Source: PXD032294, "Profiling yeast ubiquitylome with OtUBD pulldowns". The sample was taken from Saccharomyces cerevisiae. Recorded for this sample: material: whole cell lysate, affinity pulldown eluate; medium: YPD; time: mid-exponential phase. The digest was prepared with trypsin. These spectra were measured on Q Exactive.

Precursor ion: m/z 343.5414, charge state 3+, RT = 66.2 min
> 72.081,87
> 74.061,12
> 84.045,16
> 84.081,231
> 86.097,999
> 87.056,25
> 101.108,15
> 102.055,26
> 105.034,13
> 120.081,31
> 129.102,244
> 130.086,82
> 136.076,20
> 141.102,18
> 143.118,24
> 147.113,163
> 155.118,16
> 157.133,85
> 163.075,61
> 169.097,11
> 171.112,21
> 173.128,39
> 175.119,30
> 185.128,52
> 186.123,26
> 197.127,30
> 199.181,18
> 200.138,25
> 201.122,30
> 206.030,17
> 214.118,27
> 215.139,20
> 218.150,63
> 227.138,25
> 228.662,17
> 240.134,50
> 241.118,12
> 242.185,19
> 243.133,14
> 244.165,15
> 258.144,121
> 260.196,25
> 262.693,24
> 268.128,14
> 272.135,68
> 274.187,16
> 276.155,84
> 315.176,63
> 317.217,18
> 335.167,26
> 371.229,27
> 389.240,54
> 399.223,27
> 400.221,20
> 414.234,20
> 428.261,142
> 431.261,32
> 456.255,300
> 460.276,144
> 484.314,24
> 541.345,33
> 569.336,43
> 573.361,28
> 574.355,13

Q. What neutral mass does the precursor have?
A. 1027.602 Da; that is (m/z − 1.00728) times 3.

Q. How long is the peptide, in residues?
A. The peptide has 9 residues.

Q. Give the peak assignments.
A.
74.06  y1 2+
84.05  imm(E-H2O)
84.08  imm(K-NH3)
86.10  imm(L/I)
101.11  imm(K)
102.06  imm(E)
129.10  y1-H2O
130.09  y1-NH3
147.11  y1
157.13  internal AL-CO
185.13  internal AL
215.14  internal IE-CO
243.13  internal IE
258.14  y2-H2O
272.14  b2
276.16  y2
315.18  a3
371.23  y3-H2O
389.24  y3
428.26  a4
456.26  b4
460.28  y4
541.35  a5
569.34  b5
573.36  y5

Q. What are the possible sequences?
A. RDALIAIEK
Probability: 0.99

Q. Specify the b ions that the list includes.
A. b2, b4 and b5.

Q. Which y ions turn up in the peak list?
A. y1, y2, y3, y4 and y5.